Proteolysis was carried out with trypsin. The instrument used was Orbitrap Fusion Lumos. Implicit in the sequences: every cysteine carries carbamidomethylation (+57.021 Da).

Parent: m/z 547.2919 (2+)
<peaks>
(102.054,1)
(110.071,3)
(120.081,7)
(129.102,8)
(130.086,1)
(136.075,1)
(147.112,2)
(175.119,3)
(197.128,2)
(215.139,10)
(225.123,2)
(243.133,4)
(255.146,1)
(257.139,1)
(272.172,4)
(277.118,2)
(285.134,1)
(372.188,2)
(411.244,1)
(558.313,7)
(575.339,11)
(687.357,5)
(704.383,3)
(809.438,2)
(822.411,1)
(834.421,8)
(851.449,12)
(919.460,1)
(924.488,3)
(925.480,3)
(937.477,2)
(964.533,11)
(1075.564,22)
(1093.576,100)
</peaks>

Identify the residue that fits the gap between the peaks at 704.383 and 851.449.
For a gap of 147.066, the match is phenylalanine (F), with residue mass 147.068.

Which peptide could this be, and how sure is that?
1. ELFEFRPR - 0.99

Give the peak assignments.
1093.576 [precursor], 851.449 [y(6)], 575.339 [y(4)], 964.533 [y(7)], 215.139 [a(2)], 834.421 [y(6)-NH3], 120.081 [Imm-F], 558.313 [y(4)-NH3], 687.357 [y(5)-NH3], 243.133 [b(2)], 272.172 [y(2)], 175.119 [y(1)], 704.383 [y(5)], 372.188 [b(3)-H2O], 225.123 [b(2)-H2O], 411.244 [y(3)-NH3], 822.411 [b(6)], 102.054 [a(1)], 919.460 [b(7)], 255.146 [y(2)-NH3]

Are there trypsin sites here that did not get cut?
None present.

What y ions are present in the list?
y1, y2, y4, y5, y6 and y7.